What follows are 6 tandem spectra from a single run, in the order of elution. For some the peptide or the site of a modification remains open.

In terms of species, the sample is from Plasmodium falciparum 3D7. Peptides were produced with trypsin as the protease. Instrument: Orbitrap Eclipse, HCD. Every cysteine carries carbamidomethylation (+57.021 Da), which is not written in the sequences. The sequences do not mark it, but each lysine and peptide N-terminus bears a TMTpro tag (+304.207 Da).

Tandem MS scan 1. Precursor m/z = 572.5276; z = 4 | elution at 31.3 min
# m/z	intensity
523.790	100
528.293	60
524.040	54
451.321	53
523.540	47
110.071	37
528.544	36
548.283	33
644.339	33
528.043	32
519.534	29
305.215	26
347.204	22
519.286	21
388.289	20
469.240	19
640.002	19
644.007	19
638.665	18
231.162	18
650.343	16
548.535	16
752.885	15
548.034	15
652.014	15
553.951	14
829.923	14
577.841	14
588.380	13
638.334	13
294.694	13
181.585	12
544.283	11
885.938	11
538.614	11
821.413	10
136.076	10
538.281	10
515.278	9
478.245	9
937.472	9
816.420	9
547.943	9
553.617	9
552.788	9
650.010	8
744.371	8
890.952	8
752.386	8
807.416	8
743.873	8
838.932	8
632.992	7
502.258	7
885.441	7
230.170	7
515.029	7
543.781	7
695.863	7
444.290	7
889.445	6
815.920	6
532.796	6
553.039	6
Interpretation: RYS[Phospho]EDS[Phospho]RINNHK, 90%
Calculated monoisotopic mass: 2286.0805 Da
Assignments: 110.071 imm H | 136.076 imm Y | 231.162 b1(2+) | 294.694 y2(2+) | 305.215 cleaved tag | 347.204 b3-98(2+) | 451.321 y1 | 469.240 b5-98(2+) | 548.034 p-98(4+) | 548.283 p-98(4+) isotope | 548.535 p-98(4+) 2nd isotope | 577.841 y7-98(2+) | 588.380 y2 | 937.472 b5-98

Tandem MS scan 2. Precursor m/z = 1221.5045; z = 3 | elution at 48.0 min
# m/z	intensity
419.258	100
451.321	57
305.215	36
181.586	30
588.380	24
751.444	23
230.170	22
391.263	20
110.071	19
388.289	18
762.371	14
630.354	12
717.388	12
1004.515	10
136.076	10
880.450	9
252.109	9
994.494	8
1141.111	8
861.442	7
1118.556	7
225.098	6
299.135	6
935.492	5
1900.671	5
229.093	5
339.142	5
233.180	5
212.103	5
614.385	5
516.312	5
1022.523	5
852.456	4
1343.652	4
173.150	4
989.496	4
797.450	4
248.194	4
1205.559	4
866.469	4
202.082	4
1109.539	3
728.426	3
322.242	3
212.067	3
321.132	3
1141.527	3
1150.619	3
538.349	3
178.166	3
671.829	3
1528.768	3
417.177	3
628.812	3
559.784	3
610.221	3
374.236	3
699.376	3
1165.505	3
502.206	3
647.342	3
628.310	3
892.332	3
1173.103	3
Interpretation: NPNSYNNNNNM[Oxidation]NS[Phospho]YYSHNSS[Phospho]DYHK, 35% / NPNSYNNNNNM[Oxidation]NSYYS[Phospho]HNSS[Phospho]DYHK, 20% / NPNSYNNNNNM[Oxidation]NSY[Phospho]YSHNSS[Phospho]DYHK, 15% / NPNSYNNNNNM[Oxidation]NSYY[Phospho]SHNSS[Phospho]DYHK, 10%
Assignments under the best match: 110.071 imm H | 136.076 imm Y | 202.082 NS internal | 212.103 PN internal | 225.098 SH internal | 229.093 NN internal | 252.109 HN internal | 299.135 PNS internal | 305.215 cleaved tag | 321.132 SHN-18 internal | 339.142 SHN internal | 391.263 a1 | 419.258 b1 | 451.321 y1 | 502.206 YSHN internal | 516.312 b2 | 588.380 y2 | 630.354 b3 | 699.376 b4-18 | 717.388 b4 | 751.444 y3 | 762.371 y10-98(2+) | 852.456 a5 | 866.469 y4 | 880.450 b5 | 935.492 y5-98 | 994.494 b6 | 1022.523 y6-98 | 1205.559 b8-17

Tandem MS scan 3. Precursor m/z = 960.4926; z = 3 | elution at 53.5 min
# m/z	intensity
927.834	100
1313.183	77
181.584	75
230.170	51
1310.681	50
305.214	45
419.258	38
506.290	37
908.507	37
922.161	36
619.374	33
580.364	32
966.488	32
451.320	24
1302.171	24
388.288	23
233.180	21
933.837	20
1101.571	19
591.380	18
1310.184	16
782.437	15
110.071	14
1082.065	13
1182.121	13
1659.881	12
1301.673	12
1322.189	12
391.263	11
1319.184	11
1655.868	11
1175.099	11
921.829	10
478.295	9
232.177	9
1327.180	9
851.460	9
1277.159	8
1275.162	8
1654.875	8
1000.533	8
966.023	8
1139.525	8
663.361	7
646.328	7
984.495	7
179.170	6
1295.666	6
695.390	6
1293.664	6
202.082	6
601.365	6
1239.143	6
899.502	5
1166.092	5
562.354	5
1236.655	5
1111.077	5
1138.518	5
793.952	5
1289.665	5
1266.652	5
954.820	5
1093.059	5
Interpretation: NSIYS[Phospho]DTQSSKREDEK, 90% / NSIYSDT[Phospho]QSSKREDEK, 5%
Calculated monoisotopic mass: 2878.4531 Da
Assignments under the best match: 305.214 cleaved tag | 391.263 a1 | 419.258 b1 | 451.320 y1 | 478.295 a2 | 506.290 b2 | 562.354 y2-18 | 580.364 y2 | 591.380 a3 | 601.365 b3-18 | 619.374 b3 | 695.390 y3 | 782.437 b4 | 793.952 y8(2+) | 851.460 b5-98 | 899.502 y10-18(2+) | 908.507 y10(2+) | 927.834 p-98(3+) | 954.820 p-17(3+) | 966.023 y11(2+) | 966.488 b6-98 | 1000.533 y12-98(2+) | 1082.065 y13-98(2+) | 1101.571 b14-98(2+) | 1166.092 b15-98(2+) | 1182.121 y15-98(2+)

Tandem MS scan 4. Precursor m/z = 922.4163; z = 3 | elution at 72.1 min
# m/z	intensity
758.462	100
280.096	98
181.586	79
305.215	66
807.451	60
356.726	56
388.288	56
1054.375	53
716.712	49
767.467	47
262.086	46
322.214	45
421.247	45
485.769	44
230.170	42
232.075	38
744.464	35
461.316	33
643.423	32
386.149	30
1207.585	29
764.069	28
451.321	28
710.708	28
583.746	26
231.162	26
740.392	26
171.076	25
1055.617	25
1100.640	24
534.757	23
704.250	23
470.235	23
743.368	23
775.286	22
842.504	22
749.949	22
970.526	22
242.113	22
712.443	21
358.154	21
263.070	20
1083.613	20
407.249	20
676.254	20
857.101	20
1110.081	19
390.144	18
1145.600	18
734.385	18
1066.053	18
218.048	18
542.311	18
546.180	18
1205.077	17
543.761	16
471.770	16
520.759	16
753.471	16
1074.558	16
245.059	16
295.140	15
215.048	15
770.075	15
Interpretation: RLS[Phospho]S[Phospho]EEIKPAGCCSAACT, 90%
Calculated monoisotopic mass: 2764.2282 Da
Assignments: 231.162 b1(2+) | 262.086 y2-18 | 280.096 y2 | 305.215 cleaved tag | 322.214 b3-98(2+) | 386.149 PAGC internal | 390.144 CSAA internal | 461.316 b1 | 470.235 b5-98(2+) | 534.757 b6-98(2+) | 546.180 PAGCC internal | 583.746 b6(2+) | 643.423 b3-98 | 807.451 b8-98(2+) | 1054.375 y10

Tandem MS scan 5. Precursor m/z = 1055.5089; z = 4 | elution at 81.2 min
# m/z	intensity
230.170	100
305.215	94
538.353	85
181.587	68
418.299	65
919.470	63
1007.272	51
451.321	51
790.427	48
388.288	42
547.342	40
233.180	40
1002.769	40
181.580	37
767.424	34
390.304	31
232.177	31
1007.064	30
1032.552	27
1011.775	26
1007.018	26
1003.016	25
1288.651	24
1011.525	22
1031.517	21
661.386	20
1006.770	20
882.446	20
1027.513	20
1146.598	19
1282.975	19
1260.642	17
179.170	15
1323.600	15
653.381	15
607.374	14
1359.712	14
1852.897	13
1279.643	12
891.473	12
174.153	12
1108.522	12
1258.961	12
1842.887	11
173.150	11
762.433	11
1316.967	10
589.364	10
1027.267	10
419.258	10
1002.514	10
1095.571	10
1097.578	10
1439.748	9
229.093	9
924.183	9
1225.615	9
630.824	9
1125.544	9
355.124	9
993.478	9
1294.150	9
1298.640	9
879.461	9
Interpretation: IENEELNNVES[Phospho]DKYKS[Phospho]ENEDNDSK, 75% / IENEELNNVESDKY[Phospho]KS[Phospho]ENEDNDSK, 15% / IENEELNNVES[Phospho]DKY[Phospho]KSENEDNDSK, 5%
Assignments under the best match: 305.215 cleaved tag | 390.304 a1 | 418.299 b1 | 451.321 y1 | 538.353 y2 | 547.342 b2 | 653.381 y3 | 661.386 b3 | 762.433 a4 | 767.424 y4 | 790.427 b4 | 882.446 y5 | 891.473 a5 | 919.470 b5 | 993.478 y6-18 | 1032.552 b6 | 1125.544 y7 | 1146.598 b7 | 1260.642 b8 | 1323.600 y9-98 | 1359.712 b9

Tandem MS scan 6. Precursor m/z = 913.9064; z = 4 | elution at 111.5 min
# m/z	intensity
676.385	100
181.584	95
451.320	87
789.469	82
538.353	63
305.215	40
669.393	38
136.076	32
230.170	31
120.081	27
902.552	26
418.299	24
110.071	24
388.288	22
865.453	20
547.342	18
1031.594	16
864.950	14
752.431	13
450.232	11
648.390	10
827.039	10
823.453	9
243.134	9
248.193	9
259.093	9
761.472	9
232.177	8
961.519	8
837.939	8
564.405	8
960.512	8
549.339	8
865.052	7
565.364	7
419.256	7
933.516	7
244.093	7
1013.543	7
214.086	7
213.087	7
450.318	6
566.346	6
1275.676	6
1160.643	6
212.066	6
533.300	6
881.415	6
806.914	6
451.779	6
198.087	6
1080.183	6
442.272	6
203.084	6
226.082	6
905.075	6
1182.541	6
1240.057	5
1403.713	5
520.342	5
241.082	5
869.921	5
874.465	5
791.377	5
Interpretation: LEEIIEENES[Phospho]HT[Phospho]ERTEGDNFM[Oxidation]MSK, 35% / LEEIIEENES[Phospho]HTERT[Phospho]EGDNFM[Oxidation]MSK, 35% / LEEIIEENESHT[Phospho]ERT[Phospho]EGDNFM[Oxidation]MSK, 20%
Assignments under the best match: 110.071 imm H | 120.081 imm F | 226.082 EN-18 internal | 241.082 EE-18 internal | 243.134 EI internal | 244.093 EN internal | 259.093 EE internal | 305.215 cleaved tag | 418.299 b1 | 451.320 y1 | 520.342 y2-18 | 538.353 y2 | 547.342 b2 | 648.390 a3 | 669.393 y3 | 676.385 b3 | 752.431 y4-64 | 761.472 a4 | 789.469 b4 | 902.552 b5 | 1013.543 y6-64 | 1031.594 b6 | 1160.643 b7 | 1403.713 b9